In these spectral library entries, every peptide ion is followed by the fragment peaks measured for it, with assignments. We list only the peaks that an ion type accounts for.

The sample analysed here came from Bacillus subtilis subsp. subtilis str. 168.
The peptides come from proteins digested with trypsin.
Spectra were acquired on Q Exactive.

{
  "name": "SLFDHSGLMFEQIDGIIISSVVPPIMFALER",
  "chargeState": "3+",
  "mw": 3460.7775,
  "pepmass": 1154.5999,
  "x": [101.071, 120.081, 173.130, 175.120, 197.130, 199.181, 201.124, 227.176, 258.109, 277.119, 286.140, 399.226, 405.177, 537.292, 696.818, 830.389, 857.418, 952.474, 976.524, 988.452, 1056.558, 1073.583, 1135.526, 1172.649, 1264.587, 1271.708, 1358.756, 1359.736, 1392.617, 1445.784, 1558.871, 1620.755, 1677.755, 1790.835],
  "ab": [1, 7, 3, 5, 1, 5, 3, 2, 3, 1, 6, 3, 5, 5, 1, 1, 4, 2, 4, 10, 4, 100, 6, 53, 2, 13, 8, 5, 6, 7, 4, 1, 10, 11],
  "assignment": ["immonium Q", "immonium F", "a(2)", "y(1)", "int(VP)", "int(II-CO)", "b(2)", "int(II)", "int(EQ)", "int(FE)", "int(IDG)", "int(IDGI)", "int(FEQ)", "y(9) 2+", "b(12) 2+", "b(15)-H2O 2+", "b(8)", "b(17) 2+", "y(8)", "b(9)", "y(9)-NH3", "y(9)", "b(10)", "y(10)", "b(11)", "y(11)", "y(12)", "y(24) 2+", "b(12)", "y(13)", "y(14)", "b(14)", "b(15)", "b(16)"]
}
Assignment confidence: high, 99%

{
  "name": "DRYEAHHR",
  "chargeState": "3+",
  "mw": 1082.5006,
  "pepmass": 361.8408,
  "x": [102.056, 110.072, 112.087, 136.076, 156.593, 157.108, 158.093, 175.119, 181.109, 209.103, 225.122, 255.109, 272.136, 275.125, 294.167, 295.150, 312.178, 355.836, 406.697, 407.200, 418.173, 435.200, 449.237, 520.275, 536.247, 547.217, 564.243, 607.286, 635.280, 744.344, 772.338, 968.485, 1083.508],
  "ab": [6, 100, 3, 10, 8, 2, 2, 44, 2, 3, 21, 11, 11, 3, 5, 5, 50, 2, 3, 4, 1, 8, 15, 11, 10, 1, 29, 9, 15, 10, 6, 10, 25],
  "assignment": ["immonium E", "immonium H", "immonium R-NH3", "immonium Y", "y(2) 2+", "y(1)-H2O", "y(1)-NH3", "y(1)", "int(AH-CO)", "int(AH)", "y(3) 2+", "b(2)-NH3", "b(2)", "int(HH)", "y(2)-H2O", "y(2)-NH3", "y(2)", "p-H2O 3+", "y(6) 2+", "a(3)", "b(3)-NH3", "b(3)", "y(3)", "y(4)", "a(4)", "b(4)-NH3", "b(4)", "a(5)", "b(5)", "a(6)", "b(6)", "y(7)", "p"]
}
Assignment confidence: high, 99%